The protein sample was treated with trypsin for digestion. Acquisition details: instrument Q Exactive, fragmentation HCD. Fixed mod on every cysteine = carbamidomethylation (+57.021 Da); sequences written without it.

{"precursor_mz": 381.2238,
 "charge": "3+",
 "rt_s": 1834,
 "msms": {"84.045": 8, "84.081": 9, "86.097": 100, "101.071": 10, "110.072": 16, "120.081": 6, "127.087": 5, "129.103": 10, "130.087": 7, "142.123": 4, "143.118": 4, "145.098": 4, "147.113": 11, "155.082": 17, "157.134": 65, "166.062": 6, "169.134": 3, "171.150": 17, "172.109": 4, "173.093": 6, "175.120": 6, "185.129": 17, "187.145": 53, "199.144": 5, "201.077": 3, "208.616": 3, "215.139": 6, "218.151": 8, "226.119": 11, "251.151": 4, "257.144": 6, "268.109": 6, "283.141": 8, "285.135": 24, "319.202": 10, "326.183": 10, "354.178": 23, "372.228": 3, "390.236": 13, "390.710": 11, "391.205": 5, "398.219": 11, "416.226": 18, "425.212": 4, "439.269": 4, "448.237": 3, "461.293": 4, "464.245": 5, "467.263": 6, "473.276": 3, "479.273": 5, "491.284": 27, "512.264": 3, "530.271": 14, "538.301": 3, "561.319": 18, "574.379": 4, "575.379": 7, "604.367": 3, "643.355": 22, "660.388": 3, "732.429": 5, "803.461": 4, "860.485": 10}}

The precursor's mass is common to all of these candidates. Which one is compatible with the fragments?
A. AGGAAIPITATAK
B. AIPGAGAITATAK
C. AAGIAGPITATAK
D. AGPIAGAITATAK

B = AIPGAGAITATAK. Per candidate, the matched b and y ions number 7 for A, 13 for B, 7 for C and 11 for D.

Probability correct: 99%
Fragment annotation:
* 84.08 = Imm-K-NH3
* 86.10 = Imm-L/I
* 127.09 = PG-CO internal
* 129.10 = y1-H2O
* 130.09 = y1-NH3
* 145.10 = TA-CO internal
* 147.11 = y1
* 155.08 = PG internal
* 157.13 = a2
* 173.09 = TA internal
* 185.13 = b2
* 187.15 = IT-CO internal
* 215.14 = IT internal
* 218.15 = y2
* 226.12 = PGA internal
* 283.14 = PGAG internal
* 319.20 = y3
* 354.18 = PGAGA internal
* 372.23 = y4-H2O
* 390.24 = y4
* 439.27 = a6
* 467.26 = b6
* 473.28 = y5-H2O
* 479.27 = y11²⁺
* 491.28 = y5
* 538.30 = b7
* 604.37 = y6
* 732.43 = y8
* 803.46 = y9
* 860.49 = y10